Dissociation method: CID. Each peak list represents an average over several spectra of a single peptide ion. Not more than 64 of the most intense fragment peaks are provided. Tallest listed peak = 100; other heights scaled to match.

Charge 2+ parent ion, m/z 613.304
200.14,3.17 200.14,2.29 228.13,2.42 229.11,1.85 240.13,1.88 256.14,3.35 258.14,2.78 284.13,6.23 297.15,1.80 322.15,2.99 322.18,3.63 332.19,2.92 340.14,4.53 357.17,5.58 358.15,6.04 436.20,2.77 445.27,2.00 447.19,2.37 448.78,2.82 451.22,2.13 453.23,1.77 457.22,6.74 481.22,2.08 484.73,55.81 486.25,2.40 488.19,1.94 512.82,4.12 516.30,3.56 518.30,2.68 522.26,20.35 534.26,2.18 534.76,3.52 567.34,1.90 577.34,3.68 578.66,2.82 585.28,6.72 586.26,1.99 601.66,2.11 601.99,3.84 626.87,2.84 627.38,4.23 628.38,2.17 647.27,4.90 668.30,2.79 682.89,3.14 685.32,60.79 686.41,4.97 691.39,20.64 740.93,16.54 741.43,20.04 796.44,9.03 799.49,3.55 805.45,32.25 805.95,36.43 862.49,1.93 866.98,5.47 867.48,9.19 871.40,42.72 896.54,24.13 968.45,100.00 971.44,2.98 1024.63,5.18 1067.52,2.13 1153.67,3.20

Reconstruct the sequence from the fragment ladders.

The neutral mass calculated from the precursor m/z 613.304 and charge 2+ is 1224.593 Da.

The y ions, taken from the C-terminus, build up from water plus a proton (19.018):
y2 322.18: +303.16 = perhaps F + R (order unknown)
y3 451.22: +129.04 = E
y4 522.26: +71.04 = A
y5 685.32: +163.06 = Y
y6 871.40: +186.08 = W
y7 968.45: +97.05 = P
y8 1067.52: +99.07 = V
Spacing between the final y ion and MH+: 158.08 = perhaps A + S, or G + T (order unknown)

Sequence with mass gaps: [158.08]VPWYAE[303.16].

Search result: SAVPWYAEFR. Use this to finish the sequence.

The gap of 158.08 is SA, calculated 158.069.
The gap of 303.16 is FR, calculated 303.170.
The whole peptide comes to 1224.593 Da, against 1224.593 measured.

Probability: 0.99
Fragment matches: 240.13 b3-H2O, 256.14 PW-CO internal, 258.14 b3, 284.13 PW internal, 322.18 y2, 436.20 y6^2, 447.19 PWY internal, 451.22 y3, 484.73 y7^2, 522.26 y4, 534.26 y8^2, 647.27 PWYAE internal, 668.30 y5-NH3, 685.32 y5, 871.40 y6, 968.45 y7, 1067.52 y8